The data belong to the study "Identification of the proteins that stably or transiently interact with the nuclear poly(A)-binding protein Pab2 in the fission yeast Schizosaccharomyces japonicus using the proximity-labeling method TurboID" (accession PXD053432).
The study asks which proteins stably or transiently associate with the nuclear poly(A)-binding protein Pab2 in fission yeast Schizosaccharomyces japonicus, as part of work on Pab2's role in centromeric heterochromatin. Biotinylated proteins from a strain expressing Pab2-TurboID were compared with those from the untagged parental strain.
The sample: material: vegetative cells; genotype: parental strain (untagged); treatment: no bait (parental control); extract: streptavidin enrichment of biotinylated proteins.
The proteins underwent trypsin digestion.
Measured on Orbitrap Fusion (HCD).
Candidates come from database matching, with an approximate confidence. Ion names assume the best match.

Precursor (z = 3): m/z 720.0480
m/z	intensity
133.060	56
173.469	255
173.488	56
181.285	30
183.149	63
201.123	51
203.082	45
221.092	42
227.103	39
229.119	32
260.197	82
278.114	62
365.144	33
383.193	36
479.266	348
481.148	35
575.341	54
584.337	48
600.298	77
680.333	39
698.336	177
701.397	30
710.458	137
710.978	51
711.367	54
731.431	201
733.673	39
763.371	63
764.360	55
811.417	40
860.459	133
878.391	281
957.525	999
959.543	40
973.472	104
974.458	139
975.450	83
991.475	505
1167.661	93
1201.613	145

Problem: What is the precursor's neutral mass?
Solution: The m/z less the proton mass (1.00728), all multiplied by 3, is 2157.122 Da.

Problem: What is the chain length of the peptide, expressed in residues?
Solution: It contains 19 residues.

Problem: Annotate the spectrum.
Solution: {"y2": 260.20, "y5": 575.34, "y7": 731.43, "y9": 957.53, "y9²⁺": 479.27, "y11": 1167.66, "y11²⁺": 584.34, "b2": 229.12, "b7": 878.39, "b8": 991.48, "b10": 1201.61, "y15-NH3²⁺": 811.42, "b8-H2O": 973.47, "a2": 201.12, "internal-PE": 227.10, "internal-PEGV": 383.19}

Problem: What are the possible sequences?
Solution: DIYKDENLPIPEGVTVDIK
Confidence: 0.99
Other possibilities: none in contention